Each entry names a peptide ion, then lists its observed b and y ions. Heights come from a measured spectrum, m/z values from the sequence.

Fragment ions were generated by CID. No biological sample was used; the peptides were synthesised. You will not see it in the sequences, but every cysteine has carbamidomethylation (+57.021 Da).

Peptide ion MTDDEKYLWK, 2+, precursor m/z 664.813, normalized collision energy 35
233.0954 14 b2
333.1921 50 y2
348.1224 7 b3
446.2762 29 y3
463.1493 29 b4
491.2556 50 y7(2+)
548.7691 86 y8(2+)
591.7604 14 b9(2+)
592.1919 21 b5
599.2930 100 y9(2+)
609.3395 64 y4
720.2869 14 b6
737.4344 36 y5
866.4771 57 y6
883.3502 21 b7
981.5040 29 y7
996.4343 43 b8
1096.5310 64 y8
1182.5135 43 b9
1197.5786 21 y9

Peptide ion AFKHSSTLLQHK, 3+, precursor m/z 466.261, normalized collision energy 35
147.1128 6 y1
219.1128 11 b2
263.1608 7 y4(2+)
284.1717 7 y2
286.1530 4 b5(2+)
319.7029 10 y5(2+)
329.6690 8 b6(2+)
347.2078 4 b3
370.2267 10 y6(2+)
380.1928 14 b7(2+)
412.2303 15 y3
413.7427 11 y7(2+)
436.7349 32 b8(2+)
457.2587 21 y8(2+)
484.2667 10 b4
493.2769 18 b9(2+)
525.3143 100 y4
557.3062 4 b10(2+)
571.2987 6 b5
589.8356 77 y10(2+)
625.8356 45 b11(2+)
638.3984 23 y5
658.3307 4 b6
663.3699 13 y11(2+)
739.4461 14 y6
759.3784 6 b7
826.4781 4 y7
872.4625 3 b8
913.5101 3 y8
1113.6051 1 b10

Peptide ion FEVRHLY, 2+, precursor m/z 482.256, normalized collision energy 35
182.0812 7 y1
277.1183 18 b2
294.6663 2 y4(2+)
295.1652 17 y2
335.1770 13 b5(2+)
344.2005 16 y5(2+)
376.1867 2 b3
391.7190 100 b6(2+)
408.7218 6 y6(2+)
432.2242 5 y3
532.2878 7 b4
588.3253 11 y4
669.3467 61 b5
687.3937 38 y5
782.4308 13 b6
816.4363 16 y6

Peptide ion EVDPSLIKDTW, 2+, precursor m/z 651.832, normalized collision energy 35
205.0972 19 y1
229.1183 24 b2
306.1448 10 y2
344.1452 59 b3
421.1718 4 y3
431.7371 2 y7(2+)
441.1980 14 b4
441.7502 4 b8(2+)
480.2635 29 y8(2+)
499.2637 3 b9(2+)
528.2300 13 b5
537.7769 52 y9(2+)
549.2667 89 y4
587.3112 8 y10(2+)
641.3141 28 b6
662.3508 33 y5
754.3981 46 b7
775.4349 9 y6
862.4669 11 y7
882.4931 5 b8
959.5197 100 y8
997.5201 12 b9
1074.5466 51 y9
1098.5677 48 b10